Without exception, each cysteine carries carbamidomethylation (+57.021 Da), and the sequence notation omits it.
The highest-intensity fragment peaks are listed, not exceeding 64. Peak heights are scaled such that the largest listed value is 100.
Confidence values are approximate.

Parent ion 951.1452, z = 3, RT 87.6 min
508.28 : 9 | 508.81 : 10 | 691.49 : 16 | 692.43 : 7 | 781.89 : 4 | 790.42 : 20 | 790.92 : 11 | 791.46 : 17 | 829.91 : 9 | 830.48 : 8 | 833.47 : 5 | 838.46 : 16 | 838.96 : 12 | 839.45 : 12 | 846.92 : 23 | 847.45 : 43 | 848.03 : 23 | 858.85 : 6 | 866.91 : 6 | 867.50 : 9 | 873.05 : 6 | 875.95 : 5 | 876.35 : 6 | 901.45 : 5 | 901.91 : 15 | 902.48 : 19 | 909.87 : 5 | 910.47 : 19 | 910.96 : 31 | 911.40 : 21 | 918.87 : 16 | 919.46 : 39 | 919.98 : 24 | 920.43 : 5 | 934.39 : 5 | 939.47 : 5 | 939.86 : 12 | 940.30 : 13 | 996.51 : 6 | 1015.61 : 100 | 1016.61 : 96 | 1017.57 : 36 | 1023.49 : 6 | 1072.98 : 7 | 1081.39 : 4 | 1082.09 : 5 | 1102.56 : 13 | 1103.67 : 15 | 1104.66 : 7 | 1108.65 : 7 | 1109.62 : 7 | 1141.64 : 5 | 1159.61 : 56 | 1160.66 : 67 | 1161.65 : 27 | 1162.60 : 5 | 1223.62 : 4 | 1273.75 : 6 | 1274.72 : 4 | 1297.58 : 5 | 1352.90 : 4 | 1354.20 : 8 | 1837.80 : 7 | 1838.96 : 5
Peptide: TNNTVTHLNLNENNLGSPGAVSMAAAIK
Certainty: 90%
Mods: none | Chemical formula: C119H199N37O42S | Monoisotopic mass: 2850.4294 Da | Share of listed intensity explained: 29% | Backbone bonds with an ion: 6 of 27 | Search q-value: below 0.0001 | Source protein: Uncharacterized protein (AB1Y20_004064, A0AB34J6S8)
What each peak is:
508.28 : 9 y11++ | 508.81 : 10 unassigned | 691.49 : 16 y7 | 692.43 : 7 y7 isotope | 781.89 : 4 unassigned | 790.42 : 20 y8 | 790.92 : 11 unassigned | 791.46 : 17 unassigned | 829.91 : 9 unassigned | 830.48 : 8 unassigned | 833.47 : 5 unassigned | 838.46 : 16 unassigned | 838.96 : 12 unassigned | 839.45 : 12 unassigned | 846.92 : 23 b15++ | 847.45 : 43 unassigned | 848.03 : 23 unassigned | 858.85 : 6 unassigned | 866.91 : 6 unassigned | 867.50 : 9 unassigned | 873.05 : 6 unassigned | 875.95 : 5 unassigned | 876.35 : 6 unassigned | 901.45 : 5 y10-NH3 | 901.91 : 15 unassigned | 902.48 : 19 unassigned | 909.87 : 5 unassigned | 910.47 : 19 unassigned | 910.96 : 31 unassigned | 911.40 : 21 unassigned | 918.87 : 16 b17++ | 919.46 : 39 unassigned | 919.98 : 24 y19-H2O++ | 920.43 : 5 unassigned | 934.39 : 5 unassigned | 939.47 : 5 unassigned | 939.86 : 12 unassigned | 940.30 : 13 unassigned | 996.51 : 6 unassigned | 1015.61 : 100 y11 | 1016.61 : 96 unassigned | 1017.57 : 36 unassigned | 1023.49 : 6 unassigned | 1072.98 : 7 unassigned | 1081.39 : 4 unassigned | 1082.09 : 5 unassigned | 1102.56 : 13 y12 | 1103.67 : 15 unassigned | 1104.66 : 7 unassigned | 1108.65 : 7 b10 | 1109.62 : 7 unassigned | 1141.64 : 5 y13-H2O | 1159.61 : 56 y13 | 1160.66 : 67 unassigned | 1161.65 : 27 unassigned | 1162.60 : 5 unassigned | 1223.62 : 4 unassigned | 1273.75 : 6 unassigned | 1274.72 : 4 unassigned | 1297.58 : 5 unassigned | 1352.90 : 4 unassigned | 1354.20 : 8 unassigned | 1837.80 : 7 unassigned | 1838.96 : 5 unassigned

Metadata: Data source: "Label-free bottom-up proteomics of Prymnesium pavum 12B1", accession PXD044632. Sample origin: Prymnesium parvum. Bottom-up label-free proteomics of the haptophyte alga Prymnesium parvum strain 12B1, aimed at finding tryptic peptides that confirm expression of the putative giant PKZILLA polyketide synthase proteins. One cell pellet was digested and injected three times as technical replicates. Sample conditions: strain: 12B1; material: lyophilized cell pellet; extract: tryptic peptides (urea/SDS lysate). Enzyme used for proteolysis: trypsin. Which instrument and fragmentation? Orbitrap Fusion and CID. Expect fragment mass errors of up to 0.5 m/z.